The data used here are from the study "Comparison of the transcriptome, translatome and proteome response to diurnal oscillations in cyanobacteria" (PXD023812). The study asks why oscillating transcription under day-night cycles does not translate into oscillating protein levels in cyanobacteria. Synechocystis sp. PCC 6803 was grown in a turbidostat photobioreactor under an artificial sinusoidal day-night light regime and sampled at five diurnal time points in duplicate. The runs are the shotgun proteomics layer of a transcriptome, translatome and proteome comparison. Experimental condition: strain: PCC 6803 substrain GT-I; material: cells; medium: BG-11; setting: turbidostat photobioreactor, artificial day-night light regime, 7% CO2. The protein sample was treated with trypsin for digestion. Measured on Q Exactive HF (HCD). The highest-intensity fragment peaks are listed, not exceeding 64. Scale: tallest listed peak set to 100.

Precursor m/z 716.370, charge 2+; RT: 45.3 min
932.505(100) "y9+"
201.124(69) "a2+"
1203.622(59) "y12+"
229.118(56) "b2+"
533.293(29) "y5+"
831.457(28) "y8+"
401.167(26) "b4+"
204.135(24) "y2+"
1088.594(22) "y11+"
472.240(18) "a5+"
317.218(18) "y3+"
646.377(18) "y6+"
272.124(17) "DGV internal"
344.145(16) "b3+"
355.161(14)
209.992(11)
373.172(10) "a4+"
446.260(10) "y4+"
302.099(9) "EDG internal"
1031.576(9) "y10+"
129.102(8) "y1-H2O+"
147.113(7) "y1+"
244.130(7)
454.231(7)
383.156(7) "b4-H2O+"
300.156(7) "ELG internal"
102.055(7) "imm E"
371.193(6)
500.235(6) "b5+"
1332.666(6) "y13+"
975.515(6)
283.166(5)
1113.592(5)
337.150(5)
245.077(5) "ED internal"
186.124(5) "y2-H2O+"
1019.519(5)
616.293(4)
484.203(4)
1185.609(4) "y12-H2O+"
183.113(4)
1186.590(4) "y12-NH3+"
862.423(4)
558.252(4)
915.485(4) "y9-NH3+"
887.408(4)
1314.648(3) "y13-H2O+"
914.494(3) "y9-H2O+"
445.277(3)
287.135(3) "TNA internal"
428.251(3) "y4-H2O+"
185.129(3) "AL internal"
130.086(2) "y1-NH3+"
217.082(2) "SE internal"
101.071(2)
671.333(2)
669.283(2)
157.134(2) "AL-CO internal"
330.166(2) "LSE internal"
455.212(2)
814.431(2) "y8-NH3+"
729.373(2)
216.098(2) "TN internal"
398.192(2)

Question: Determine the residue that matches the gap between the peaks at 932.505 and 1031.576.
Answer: Taking the difference yields 99.071, in agreement with valine (V), residue mass 99.068.

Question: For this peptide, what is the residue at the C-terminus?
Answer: Lysine (K).

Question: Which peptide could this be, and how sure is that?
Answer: VEDGVTNALSELGK, confident

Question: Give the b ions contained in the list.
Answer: b2, b3, b4 and b5.

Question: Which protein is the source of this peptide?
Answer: Thylakoid protein sll1769 (sll1769, P73628), residues 23 to 36.